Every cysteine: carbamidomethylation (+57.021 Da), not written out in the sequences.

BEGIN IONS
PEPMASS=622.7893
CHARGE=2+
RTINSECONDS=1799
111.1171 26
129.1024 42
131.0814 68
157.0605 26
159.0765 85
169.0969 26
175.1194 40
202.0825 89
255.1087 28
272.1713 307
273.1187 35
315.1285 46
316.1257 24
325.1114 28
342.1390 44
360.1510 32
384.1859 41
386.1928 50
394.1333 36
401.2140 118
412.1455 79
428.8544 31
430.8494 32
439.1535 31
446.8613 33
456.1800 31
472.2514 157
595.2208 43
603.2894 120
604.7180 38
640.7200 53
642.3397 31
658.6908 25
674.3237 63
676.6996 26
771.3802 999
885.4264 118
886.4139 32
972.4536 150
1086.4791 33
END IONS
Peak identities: y7 (771.3802) | y4 (472.2514) | y9 (972.4536) | y5 (603.2894) | y8 (885.4264) | y3 (401.2140) | int(NS) (202.0825) | b2 (159.0765) | a2 (131.0814) | y6 (674.3237) | y7²⁺ (386.1928) | b4-H2O (342.1390) | y3-NH3 (384.1859) | b3 (273.1187) | b4 (360.1510) | b5-H2O (456.1800) | b3-H2O (255.1087) | int(PA) (169.0969) | int(NSN) (316.1257)
Peptide matches:
1) SANSNPAMAPRE (0.99)
Calculated mass: 1243.5615 Da
Mass error: +2.0 ppm
Backbone bonds with an ion: 8 of 11

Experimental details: Biological source: Mus musculus. The spectra come from peptides that were not subjected to protease digestion. Spectrometer: Q Exactive.